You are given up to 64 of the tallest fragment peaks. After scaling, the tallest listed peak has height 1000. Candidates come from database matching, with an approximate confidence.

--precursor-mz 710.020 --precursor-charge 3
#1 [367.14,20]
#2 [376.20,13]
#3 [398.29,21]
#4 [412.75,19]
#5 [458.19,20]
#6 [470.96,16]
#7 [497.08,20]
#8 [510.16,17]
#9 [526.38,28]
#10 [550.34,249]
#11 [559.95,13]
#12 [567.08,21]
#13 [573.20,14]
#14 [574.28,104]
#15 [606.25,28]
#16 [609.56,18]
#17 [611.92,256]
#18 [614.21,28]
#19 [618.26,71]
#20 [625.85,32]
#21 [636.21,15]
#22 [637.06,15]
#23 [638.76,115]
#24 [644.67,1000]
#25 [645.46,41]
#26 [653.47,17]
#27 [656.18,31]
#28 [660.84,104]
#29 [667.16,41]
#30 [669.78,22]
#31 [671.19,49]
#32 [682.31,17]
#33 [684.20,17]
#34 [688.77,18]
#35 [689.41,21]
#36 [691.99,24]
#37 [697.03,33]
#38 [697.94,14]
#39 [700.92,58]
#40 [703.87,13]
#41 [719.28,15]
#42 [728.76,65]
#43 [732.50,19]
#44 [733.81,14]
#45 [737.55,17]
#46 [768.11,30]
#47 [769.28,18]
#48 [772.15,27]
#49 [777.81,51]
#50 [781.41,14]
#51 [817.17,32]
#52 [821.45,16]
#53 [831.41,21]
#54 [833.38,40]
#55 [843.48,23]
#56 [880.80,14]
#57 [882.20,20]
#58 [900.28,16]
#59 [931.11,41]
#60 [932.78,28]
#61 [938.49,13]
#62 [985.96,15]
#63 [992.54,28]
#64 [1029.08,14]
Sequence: [TMT6plex]-S[Phospho]VAS[Phospho]S[Phospho]QPAK[TMT6plex]PTK[TMT6plex]
Reliability: very strong
PTMs: a TMT 6/10/11-plex tag on the N-terminus, phosphorylation on S1, phosphorylation on S4, phosphorylation on S5, a TMT 6/10/11-plex tag on K9 and a TMT 6/10/11-plex tag on K12 | Formula: C75[13C]12H152N18[15N]3O33P3 | Calculated mass: 2127.0388 Da | From protein: Tight junction protein 1 (TJP1, Q07157) | Taxon: Homo sapiens | Measured neutral mass: 2127.038 Da | Residues the ladder does not order: S1-K9, P10-K12
Fragment assignments: 574.28 (y3), 768.11 (y10-H3PO4²⁺), 398.29 (b2-H3PO4), 728.76 (b9-H3PO4²⁺), 550.34 (y6²⁺ or b8-H3PO4²⁺)

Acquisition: Organism(s): Homo sapiens. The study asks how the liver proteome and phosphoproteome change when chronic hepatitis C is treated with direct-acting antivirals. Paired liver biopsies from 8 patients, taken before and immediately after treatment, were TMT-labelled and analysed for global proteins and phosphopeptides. The instrument was Orbitrap Fusion. Fragment tolerance: 0.5 m/z.